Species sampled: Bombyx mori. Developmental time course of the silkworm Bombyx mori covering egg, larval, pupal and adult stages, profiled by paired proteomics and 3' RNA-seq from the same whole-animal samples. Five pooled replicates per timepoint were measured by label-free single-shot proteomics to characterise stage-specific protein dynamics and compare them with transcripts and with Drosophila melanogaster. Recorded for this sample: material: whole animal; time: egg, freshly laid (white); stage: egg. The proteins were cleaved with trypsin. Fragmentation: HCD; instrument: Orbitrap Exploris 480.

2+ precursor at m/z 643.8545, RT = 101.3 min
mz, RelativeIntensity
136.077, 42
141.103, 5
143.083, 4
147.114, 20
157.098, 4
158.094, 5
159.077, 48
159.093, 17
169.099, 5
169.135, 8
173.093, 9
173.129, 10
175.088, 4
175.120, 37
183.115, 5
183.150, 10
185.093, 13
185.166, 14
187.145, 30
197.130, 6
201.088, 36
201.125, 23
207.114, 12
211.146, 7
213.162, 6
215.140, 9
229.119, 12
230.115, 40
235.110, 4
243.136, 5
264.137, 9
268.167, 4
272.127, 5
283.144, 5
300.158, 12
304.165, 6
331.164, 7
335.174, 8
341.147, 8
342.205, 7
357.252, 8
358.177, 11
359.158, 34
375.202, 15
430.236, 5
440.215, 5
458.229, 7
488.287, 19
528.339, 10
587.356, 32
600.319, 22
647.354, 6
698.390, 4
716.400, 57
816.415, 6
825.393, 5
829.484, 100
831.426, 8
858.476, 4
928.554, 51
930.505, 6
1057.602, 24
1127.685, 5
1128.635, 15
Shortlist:
1) SAAEVLEVIAER (confidence 99%)
Modified residues: none | Molecular formula: C55H95N15O20 | Precursor mass error: +5.2 ppm | Share of listed intensity explained: 69% | Bonds covered: 10 of 11 | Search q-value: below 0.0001
Fragment assignments: internal AA (143.083) | y1-NH3 (158.094) | b2 (159.077) | internal AE-CO (173.093) | y1 (175.120) | internal VL-CO (185.166) | internal AE (201.088) | internal EV-CO (201.125) | internal VL (213.162) | internal LE-CO (215.140) | internal EV (229.119) | b3 (230.115) | internal LE (243.136) | internal AAE (272.127) | internal AEV (300.158) | y2 (304.165) | a4 (331.164) | b4-H2O (341.147) | internal EVL (342.205) | y3-NH3 (358.177) | b4 (359.158) | y3 (375.202) | a5 (430.236) | b5-H2O (440.215) | b5 (458.229) | y4 (488.287) | y5 (587.356) | y6-H2O (698.390) | y6 (716.400) | y7 (829.484) | y8 (928.554) | y9 (1057.602) | y10 (1128.635)